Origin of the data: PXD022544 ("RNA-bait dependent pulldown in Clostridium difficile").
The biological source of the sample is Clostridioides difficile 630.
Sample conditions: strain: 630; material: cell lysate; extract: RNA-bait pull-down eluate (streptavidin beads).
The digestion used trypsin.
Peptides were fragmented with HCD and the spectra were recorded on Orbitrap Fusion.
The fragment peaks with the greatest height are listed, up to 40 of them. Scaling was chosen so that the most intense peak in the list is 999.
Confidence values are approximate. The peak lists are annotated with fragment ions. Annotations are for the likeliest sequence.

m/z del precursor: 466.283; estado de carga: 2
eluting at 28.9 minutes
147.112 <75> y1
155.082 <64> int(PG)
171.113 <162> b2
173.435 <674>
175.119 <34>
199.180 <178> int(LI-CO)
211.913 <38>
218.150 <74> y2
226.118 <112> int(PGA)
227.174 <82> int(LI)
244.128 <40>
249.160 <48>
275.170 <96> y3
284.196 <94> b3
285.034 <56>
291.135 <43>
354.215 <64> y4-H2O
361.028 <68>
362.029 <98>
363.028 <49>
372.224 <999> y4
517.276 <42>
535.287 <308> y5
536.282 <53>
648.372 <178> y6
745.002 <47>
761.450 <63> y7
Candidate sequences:
1) GLILYPGAK (99%)
Formula: C45H74N10O11
Residues the ladder does not order: G1-L2